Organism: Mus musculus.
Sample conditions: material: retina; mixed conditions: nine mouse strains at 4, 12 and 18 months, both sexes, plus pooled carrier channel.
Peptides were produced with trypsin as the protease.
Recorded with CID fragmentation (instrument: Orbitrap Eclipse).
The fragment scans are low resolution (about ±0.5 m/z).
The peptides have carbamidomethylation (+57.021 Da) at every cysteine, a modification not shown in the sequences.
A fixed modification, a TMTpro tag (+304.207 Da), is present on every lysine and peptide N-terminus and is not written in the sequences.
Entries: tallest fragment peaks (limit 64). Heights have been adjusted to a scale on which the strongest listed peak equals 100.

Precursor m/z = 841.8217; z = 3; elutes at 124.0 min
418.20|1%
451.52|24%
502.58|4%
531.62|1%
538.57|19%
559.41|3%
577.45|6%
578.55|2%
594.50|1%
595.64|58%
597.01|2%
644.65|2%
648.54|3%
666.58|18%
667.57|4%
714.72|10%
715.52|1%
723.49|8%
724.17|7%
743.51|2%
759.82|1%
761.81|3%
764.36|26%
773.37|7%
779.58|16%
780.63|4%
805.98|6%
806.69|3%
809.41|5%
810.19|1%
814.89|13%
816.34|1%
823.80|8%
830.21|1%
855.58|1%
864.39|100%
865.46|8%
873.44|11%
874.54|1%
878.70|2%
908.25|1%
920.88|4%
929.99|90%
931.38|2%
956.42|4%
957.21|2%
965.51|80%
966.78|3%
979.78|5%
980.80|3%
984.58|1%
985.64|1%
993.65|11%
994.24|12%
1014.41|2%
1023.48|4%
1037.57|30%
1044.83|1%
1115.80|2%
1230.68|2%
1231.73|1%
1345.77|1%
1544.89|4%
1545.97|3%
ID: IILDGLDADNTVTVIAGSK
Certainty: 99%
PTMs: only the fixed ones; Molecular formula: C99[13C]14H193N23[15N]4O36; Error: -0.8 ppm; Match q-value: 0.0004; Organism: Mus musculus
Matched peaks: 864.39 is b14-H2O²⁺, 929.99 is b15²⁺, 965.51 is b16²⁺, 595.64 is y3, 1037.57 is b18²⁺, 764.36 is b12-H2O²⁺, 451.52 is y1, 538.57 is y2, 666.58 is y4, 779.58 is y5, 814.89 is b13-H2O²⁺, 993.65 is b17²⁺, 873.44 is b14²⁺, 714.72 is b11-H2O²⁺, 823.80 is b13²⁺, 723.49 is b11²⁺, 773.37 is b12²⁺, 577.45 is y3-H2O, 979.78 is y7, 780.63 is y5+i, 956.42 is b16-H2O²⁺, 920.88 is b15-H2O²⁺, 667.57 is y4+i, 1544.89 is b12, 1545.97 is b12+i, 648.54 is y4-H2O, 980.80 is y7+i, 761.81 is y5-H2O, 1115.80 is b8, 578.55 is y3-H2O+i, 644.65 is b3, 1044.83 is b7